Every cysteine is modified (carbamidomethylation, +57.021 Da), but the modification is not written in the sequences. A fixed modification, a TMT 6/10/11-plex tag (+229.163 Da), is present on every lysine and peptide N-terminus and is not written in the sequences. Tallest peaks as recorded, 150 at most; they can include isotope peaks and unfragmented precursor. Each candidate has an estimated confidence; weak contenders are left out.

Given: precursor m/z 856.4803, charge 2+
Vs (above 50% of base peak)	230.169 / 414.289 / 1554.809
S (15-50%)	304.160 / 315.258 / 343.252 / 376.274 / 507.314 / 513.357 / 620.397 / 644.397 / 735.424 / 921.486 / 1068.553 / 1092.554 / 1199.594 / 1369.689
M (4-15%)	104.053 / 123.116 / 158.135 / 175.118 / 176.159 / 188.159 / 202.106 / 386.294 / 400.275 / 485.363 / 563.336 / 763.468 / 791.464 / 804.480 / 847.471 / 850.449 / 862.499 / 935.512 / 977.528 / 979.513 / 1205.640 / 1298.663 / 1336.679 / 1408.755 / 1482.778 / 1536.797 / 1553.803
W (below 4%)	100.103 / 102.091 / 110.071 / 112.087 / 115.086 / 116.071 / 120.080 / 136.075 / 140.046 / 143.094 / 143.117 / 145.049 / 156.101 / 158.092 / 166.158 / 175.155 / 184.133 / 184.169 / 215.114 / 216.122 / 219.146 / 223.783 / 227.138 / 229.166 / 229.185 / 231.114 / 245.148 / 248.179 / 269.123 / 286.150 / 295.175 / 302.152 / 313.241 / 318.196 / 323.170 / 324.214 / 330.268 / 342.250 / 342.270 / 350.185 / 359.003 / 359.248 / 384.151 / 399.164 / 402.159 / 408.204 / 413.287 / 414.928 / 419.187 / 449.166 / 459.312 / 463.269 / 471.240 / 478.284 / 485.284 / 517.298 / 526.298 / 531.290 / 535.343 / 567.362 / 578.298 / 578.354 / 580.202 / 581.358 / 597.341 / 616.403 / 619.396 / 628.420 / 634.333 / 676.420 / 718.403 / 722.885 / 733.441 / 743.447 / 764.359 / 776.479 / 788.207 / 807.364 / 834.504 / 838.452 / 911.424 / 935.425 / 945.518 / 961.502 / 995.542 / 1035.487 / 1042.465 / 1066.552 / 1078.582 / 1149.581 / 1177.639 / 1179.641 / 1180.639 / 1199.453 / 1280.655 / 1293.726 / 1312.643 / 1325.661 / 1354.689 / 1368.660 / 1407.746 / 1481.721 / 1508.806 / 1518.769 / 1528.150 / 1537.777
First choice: LAVMFADDLMK [confident, 99%]
Mods: only the fixed ones
Chemical formula: C72[13C]8H132N14[15N]2O20S2
Calculated monoisotopic mass: 1710.9454 Da
Error: +0.4 ppm
Bond coverage: 10 of 10
Species: Nematostella vectensis
Measured neutral mass: 1710.946 Da
Assignments: 104.053 immonium M; 120.080 immonium F; 230.169 tag ion; 231.114 int(VM); 302.152 int(AVM); 315.258 a1; 343.252 b1; 359.248 y1-NH3; 376.274 y1; 386.294 a2; 414.289 b2; 449.166 int(FADD); 485.363 a3; 507.314 y2; 513.357 b3; 616.403 a4; 620.397 y3; 644.397 b4; 718.403 y4-NH3; 735.424 y4; 763.468 a5; 791.464 b5; 834.504 a6; 847.471 p-H2O^2; 850.449 y5; 862.499 b6; 921.486 y6; 977.528 b7; 1068.553 y7; 1092.554 b8; 1177.639 a9; 1199.594 y8; 1205.640 b9; 1280.655 y9-H2O; 1298.663 y9; 1336.679 b10; 1369.689 y10

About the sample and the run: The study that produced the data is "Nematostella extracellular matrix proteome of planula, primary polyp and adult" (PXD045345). The sample analysed here came from Nematostella vectensis. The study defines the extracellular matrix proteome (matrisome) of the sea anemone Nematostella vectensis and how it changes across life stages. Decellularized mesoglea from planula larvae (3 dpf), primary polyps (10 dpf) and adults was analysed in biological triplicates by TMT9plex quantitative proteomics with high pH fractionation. Recorded for this sample: material: decellularized mesoglea (extracellular matrix). For digestion, trypsin was used. The mass spectrometer used for acquisition was Q Exactive.